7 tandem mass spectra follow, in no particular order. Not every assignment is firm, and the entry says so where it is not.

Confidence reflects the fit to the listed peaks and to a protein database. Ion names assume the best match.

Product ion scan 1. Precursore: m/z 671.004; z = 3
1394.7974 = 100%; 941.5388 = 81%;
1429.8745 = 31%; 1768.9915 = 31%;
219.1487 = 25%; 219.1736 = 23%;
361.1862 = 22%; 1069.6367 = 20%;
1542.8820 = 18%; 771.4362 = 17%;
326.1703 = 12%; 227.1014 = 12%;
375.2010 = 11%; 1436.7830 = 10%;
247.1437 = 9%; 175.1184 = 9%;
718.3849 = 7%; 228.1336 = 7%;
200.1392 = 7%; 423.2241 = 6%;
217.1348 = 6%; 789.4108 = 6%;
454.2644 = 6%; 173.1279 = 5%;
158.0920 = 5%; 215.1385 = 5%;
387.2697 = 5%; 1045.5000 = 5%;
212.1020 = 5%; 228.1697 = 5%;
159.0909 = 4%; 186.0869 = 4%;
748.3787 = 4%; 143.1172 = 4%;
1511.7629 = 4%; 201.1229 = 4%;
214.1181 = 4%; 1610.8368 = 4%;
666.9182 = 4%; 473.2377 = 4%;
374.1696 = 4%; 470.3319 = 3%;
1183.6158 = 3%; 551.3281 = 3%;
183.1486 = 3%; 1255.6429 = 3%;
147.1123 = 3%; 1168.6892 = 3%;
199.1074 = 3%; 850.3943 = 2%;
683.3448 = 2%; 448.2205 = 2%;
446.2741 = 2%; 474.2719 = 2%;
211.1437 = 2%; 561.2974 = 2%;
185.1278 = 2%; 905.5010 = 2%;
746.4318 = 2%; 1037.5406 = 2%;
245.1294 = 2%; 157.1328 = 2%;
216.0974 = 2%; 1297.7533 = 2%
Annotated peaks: 147.1123 y(1) | 158.0920 a(2) | 186.0869 b(2) | 683.3448 y(12)-NH3++ | 905.5010 y(8) | 1183.6158 y(10) | 1511.7629 y(13) | 1610.8368 y(14)
Peptide: NATNVEQAFMTMAAEIK[+14.0157]K (very low, 30%); else NATNVEQAFMTMAAE[+14.0157]IKK (very low, 5%)
These differ only in where the modification sits.

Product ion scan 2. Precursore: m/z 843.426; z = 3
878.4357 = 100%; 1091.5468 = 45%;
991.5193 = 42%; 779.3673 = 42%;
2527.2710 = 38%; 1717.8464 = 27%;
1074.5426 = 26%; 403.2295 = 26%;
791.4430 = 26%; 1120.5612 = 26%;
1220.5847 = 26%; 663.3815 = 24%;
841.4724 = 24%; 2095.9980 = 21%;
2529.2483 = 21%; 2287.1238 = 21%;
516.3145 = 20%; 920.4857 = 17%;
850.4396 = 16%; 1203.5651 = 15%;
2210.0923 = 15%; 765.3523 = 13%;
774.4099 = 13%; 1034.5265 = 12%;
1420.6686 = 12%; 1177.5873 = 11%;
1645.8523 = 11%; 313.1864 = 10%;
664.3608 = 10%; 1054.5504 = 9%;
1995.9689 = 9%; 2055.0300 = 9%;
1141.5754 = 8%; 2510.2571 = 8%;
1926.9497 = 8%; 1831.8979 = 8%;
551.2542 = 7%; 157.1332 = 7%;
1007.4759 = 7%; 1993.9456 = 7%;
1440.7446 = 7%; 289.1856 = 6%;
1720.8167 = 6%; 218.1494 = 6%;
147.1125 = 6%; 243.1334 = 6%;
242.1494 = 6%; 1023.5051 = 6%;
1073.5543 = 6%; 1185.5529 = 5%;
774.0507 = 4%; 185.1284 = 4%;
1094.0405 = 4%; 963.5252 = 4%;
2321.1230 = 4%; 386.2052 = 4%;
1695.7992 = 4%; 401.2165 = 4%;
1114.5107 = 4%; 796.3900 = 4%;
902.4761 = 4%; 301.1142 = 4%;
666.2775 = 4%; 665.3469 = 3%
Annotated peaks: 242.1494 b(2) | 779.3673 y(6)-NH3 | 796.3900 y(6) | 1023.5051 y(8) | 1177.5873 b(19)++ | 1440.7446 y(11) | 1926.9497 y(15) | 2055.0300 y(16) | 2287.1238 y(18)
Peptide: LQTMKEELDFQK[+14.0157]NIYSEELR (very low, 30%)

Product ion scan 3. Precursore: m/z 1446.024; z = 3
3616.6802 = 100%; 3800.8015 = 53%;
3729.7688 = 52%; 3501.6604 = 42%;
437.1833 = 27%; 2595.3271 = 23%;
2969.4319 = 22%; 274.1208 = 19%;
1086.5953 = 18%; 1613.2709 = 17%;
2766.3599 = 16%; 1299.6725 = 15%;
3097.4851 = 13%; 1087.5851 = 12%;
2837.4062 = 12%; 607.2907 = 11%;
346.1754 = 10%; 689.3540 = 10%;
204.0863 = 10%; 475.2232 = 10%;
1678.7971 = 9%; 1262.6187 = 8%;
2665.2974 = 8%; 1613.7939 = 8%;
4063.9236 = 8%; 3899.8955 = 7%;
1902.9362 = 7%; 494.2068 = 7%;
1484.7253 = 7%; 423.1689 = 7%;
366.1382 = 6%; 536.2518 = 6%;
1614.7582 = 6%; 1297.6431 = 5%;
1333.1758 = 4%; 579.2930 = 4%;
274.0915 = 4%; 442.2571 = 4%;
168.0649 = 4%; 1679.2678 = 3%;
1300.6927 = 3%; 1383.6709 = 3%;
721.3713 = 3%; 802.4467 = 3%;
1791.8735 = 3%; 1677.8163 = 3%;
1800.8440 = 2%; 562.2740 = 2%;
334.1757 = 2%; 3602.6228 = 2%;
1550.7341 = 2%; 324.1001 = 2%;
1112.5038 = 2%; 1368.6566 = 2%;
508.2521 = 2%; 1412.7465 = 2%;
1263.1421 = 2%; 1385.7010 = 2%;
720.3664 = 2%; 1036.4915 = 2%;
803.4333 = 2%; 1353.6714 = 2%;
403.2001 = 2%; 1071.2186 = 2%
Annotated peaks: 274.1208 b(2) | 324.1001 C[+57.0215]Y internal | 334.1757 YVA internal | 423.1689 C[+57.0215]YV internal | 437.1833 b(3) | 442.2571 y(8)-H2O++ | 475.2232 y(4) | 494.2068 C[+57.0215]YVA internal | 536.2518 b(4) | 579.2930 a(5) | 607.2907 b(5) | 689.3540 y(6) | 720.3664 b(6) | 802.4467 y(7) | 1086.5953 y(10) | 1297.6431 y(24)++ | 1333.1758 y(25)++ | 1484.7253 y(28)++ | 1613.2709 y(30)++ | 2665.2974 y(25) | 2766.3599 y(26) | 2837.4062 y(27) | 3097.4851 y(29) | 3501.6604 y(32) | 3616.6802 y(33) | 3729.7688 y(34) | 3800.8015 y(35) | 3899.8955 y(36)
Peptide: LC[+57.0215]YVALDFEQEMATAASSSSLEK[+14.0157]SYELPDGQVITIGNER (very low, 25%); else LC[+57.0215]YVALDFEQEMATAASSSSLE[+14.0157]KSYELPDGQVITIGNER (very low, 5%); else LC[+57.0215]YVALDFEQEMATAASSSSLEKSYE[+14.0157]LPDGQVITIGNER (very low, 5%)
These differ only in where the modification sits.

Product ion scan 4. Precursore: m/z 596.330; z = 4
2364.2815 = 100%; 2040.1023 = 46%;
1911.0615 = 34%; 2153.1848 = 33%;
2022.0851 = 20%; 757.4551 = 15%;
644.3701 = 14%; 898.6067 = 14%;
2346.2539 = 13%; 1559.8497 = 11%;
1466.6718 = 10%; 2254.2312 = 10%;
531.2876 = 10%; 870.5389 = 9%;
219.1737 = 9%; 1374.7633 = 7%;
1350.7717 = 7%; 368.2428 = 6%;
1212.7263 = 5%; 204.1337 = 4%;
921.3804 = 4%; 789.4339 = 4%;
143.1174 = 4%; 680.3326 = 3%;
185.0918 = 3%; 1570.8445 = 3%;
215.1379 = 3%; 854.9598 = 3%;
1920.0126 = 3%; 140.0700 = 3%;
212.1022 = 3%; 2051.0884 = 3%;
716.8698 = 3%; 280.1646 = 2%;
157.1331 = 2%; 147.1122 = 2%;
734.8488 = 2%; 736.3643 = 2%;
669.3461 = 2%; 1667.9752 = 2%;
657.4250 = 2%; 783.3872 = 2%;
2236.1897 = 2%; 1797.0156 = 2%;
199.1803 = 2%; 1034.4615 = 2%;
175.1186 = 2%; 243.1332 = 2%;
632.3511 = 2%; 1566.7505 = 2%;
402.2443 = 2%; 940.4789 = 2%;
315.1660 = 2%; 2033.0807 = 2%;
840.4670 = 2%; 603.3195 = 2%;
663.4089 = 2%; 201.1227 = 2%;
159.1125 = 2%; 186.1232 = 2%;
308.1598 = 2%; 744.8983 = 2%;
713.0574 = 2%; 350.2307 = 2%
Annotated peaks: 147.1122 y(1) | 186.1232 y(2)-H2O | 204.1337 y(2) | 212.1022 b(2)-H2O | 215.1379 TL internal | 243.1332 LE internal | 315.1660 y(3)-NH3 | 657.4250 y(6) | 663.4089 y(12)++ | 898.6067 y(8) | 1212.7263 y(11) | 1466.6718 b(13)-H2O | 1667.9752 y(15) | 1797.0156 y(16) | 1911.0615 y(17) | 1920.0126 b(17)-H2O | 2022.0851 y(18)-H2O | 2033.0807 b(18)-H2O | 2040.1023 y(18) | 2051.0884 b(18) | 2153.1848 y(19) | 2236.1897 b(20) | 2254.2312 y(20)
Peptide: QTLENERGELANEVK[+14.0157]VLLQGK (fairly high, 85%)

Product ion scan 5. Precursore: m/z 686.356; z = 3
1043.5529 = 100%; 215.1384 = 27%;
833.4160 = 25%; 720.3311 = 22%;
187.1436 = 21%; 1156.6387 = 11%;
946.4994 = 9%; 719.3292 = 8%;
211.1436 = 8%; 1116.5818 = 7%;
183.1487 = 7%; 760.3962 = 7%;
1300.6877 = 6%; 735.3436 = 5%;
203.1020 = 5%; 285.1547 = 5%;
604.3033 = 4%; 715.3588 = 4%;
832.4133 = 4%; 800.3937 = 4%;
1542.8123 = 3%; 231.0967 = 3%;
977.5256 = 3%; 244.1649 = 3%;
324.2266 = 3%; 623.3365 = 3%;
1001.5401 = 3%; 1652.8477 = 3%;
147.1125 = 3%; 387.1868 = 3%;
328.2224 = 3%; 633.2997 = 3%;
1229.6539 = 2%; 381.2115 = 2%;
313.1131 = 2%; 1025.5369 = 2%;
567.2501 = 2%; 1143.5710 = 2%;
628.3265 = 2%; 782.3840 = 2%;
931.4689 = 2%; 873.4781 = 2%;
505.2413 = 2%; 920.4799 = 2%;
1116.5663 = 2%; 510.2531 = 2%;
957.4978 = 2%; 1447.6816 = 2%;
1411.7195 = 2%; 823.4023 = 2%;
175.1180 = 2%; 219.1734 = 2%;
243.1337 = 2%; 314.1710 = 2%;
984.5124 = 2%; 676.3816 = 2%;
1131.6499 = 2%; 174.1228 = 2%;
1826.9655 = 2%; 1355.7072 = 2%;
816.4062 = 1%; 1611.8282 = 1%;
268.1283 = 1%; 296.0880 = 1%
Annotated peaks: 147.1125 y(1) | 203.1020 a(2) | 231.0967 b(2) | 381.2115 y(3) | 387.1868 b(3) | 510.2531 y(4) | 623.3365 y(5) | 628.3265 b(5) | 760.3962 y(6) | 873.4781 y(7) | 984.5124 y(8)-NH3 | 1001.5401 y(8) | 1116.5663 y(9) | 1229.6539 y(10) | 1300.6877 y(11) | 1411.7195 y(12)-H2O | 1542.8123 y(13) | 1652.8477 y(14)-H2O | 1826.9655 y(15)
Peptide: TEK[+27.9949]QLEAIDQLHLEYAK (fairly high, 90%)

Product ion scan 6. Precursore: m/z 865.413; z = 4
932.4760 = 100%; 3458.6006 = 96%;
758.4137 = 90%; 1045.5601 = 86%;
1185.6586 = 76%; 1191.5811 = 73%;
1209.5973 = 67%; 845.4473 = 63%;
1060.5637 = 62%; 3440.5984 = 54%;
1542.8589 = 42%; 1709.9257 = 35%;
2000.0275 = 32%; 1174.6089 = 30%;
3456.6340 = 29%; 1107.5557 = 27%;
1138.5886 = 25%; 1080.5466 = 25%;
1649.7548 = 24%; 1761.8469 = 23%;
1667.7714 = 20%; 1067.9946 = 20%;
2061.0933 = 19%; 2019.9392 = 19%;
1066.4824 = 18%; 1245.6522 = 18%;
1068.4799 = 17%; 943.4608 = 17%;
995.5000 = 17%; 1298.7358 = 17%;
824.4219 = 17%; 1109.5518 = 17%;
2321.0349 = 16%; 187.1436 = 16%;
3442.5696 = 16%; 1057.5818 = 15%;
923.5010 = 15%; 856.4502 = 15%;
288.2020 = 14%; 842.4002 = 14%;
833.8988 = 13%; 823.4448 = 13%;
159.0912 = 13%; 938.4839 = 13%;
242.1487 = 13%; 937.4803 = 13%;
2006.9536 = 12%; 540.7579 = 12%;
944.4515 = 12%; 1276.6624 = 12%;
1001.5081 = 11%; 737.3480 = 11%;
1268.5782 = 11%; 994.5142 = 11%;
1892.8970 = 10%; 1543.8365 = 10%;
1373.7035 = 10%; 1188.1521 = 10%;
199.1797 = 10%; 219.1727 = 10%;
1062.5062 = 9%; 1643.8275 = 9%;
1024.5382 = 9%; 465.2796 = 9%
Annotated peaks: 159.0912 imm W | 288.2020 y(2) | 540.7579 y(8)++ | 842.4002 y(6) | 923.5010 b(8) | 943.4608 y(7) | 944.4515 y(14)-NH3++ | 1024.5382 b(9) | 1062.5062 y(8)-H2O | 1067.9946 y(16)++ | 1138.5886 b(10) | 1268.5782 y(19)++ | 1667.7714 b(14)-H2O | 2019.9392 y(15) | 2321.0349 y(17)
Peptide: YPIEHGIITNWDDMEKIWHHTFYN[+0.9840]ELR (medium, 80%)

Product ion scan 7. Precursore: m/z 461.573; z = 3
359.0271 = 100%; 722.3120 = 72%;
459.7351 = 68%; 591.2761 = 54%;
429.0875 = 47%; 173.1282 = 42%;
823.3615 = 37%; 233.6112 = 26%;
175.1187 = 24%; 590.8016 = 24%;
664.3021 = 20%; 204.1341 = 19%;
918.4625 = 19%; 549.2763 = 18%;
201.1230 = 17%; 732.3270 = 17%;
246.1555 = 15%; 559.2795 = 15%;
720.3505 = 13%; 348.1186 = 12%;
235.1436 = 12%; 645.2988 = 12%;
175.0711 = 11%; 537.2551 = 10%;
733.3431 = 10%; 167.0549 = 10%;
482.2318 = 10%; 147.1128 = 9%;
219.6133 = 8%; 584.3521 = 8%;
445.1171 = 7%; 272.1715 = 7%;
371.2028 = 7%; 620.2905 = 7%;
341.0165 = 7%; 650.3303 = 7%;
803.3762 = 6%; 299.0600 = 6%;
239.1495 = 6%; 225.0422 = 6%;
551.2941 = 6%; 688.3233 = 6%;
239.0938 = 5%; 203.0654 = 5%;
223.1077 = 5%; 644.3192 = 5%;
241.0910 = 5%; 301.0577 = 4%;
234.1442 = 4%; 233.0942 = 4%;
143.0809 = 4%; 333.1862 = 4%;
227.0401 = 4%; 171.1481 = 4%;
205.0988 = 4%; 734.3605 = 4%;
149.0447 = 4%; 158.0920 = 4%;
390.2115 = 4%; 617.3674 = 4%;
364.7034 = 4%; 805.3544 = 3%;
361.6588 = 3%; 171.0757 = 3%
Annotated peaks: 147.1128 y(1) | 233.6112 b(3)++ | 234.1442 y(2) | 537.2551 b(4) | 620.2905 y(5) | 650.3303 b(5)
Peptide: RDH[+57.0215]ALLEEQSK (very low, 30%)

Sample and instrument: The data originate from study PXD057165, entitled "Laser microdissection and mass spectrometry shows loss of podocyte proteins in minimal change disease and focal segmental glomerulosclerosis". Material from Homo sapiens was analysed. Proteolysis was carried out with trypsin. These spectra were measured on Q Exactive.